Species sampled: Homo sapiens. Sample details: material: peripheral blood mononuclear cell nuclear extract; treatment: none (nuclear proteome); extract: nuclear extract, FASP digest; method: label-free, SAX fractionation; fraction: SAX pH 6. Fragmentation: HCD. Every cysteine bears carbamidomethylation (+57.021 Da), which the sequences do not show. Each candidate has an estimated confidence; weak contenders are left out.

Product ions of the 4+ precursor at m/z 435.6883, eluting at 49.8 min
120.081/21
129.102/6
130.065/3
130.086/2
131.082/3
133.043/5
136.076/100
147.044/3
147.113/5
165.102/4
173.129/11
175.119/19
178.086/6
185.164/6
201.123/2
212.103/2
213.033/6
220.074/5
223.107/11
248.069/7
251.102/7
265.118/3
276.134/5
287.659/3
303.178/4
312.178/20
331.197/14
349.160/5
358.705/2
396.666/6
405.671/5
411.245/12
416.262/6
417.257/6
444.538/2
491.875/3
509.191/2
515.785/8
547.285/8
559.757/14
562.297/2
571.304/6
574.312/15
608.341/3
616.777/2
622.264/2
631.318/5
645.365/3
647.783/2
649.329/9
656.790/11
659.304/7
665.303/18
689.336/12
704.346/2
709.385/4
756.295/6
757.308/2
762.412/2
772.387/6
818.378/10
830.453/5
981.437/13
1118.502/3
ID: YSCPNHYEDYVHR
Posterior probability: 0.99
PTMs: only the fixed ones
Molecular formula: C76H102N22O24S
Share of listed intensity explained: 59%
Cleavages seen: 11 of 12
Protein: Probable ATP-dependent RNA helicase DDX46 (DDX46, Q7L014)
Location: 694-706
Measured neutral mass: 1738.724 Da
Residues whose order the peaks leave open: Y1-S2
Labelled peaks: 133.043 is C(cam) immonium | 136.076 is Y immonium | 175.119 is y1 | 212.103 is internal PN | 220.074 is internal SC-CO | 223.107 is a2 | 248.069 is internal SC | 251.102 is b2 | 287.659 is y4++ | 312.178 is y2 | 349.160 is internal PNH | 411.245 is y3 | 509.191 is internal CPNH | 559.757 is y8++ | 574.312 is y4 | 616.777 is y9++ | 656.790 is y10-NH3++ | 665.303 is y10++ | 689.336 is y5 | 756.295 is internal PNHYED | 818.378 is y6 | 981.437 is y7 | 1118.502 is y8